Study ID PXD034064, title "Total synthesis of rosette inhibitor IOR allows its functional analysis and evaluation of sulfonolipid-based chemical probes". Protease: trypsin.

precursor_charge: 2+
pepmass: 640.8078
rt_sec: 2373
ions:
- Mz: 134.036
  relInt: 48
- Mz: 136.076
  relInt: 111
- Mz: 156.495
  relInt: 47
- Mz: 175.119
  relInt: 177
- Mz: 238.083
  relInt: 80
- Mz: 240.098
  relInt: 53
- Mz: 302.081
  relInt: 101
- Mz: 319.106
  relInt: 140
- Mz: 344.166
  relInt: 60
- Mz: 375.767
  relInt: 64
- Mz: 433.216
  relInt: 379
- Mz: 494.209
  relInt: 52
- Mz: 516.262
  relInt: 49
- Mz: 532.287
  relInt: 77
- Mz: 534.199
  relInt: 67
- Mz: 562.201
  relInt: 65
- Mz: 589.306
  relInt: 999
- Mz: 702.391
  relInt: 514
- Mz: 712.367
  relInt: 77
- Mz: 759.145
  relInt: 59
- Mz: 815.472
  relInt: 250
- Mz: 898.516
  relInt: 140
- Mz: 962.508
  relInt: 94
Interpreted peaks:
175.119 → y1
302.081 → b3-NH3
319.106 → b3
433.216 → y5
532.287 → y6
562.201 → b5-NH3
589.306 → y7
702.391 → y8
815.472 → y9
898.516 → y10-CH4SO
962.508 → y10
Match: GNM[Oxidation]M[Oxidation]LIGVGGSGR
Certainty: very strong
Alternatives: nothing close
Mods: oxidation on M3 and oxidation on M4; Elemental formula: C50H89N17O18S2; Bonds covered: 7 of 12; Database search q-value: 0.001; Protein's organism: Salpingoeca rosetta; Measured neutral mass: 1279.601 Da; Order taken from the database: G1-M3, G9-G12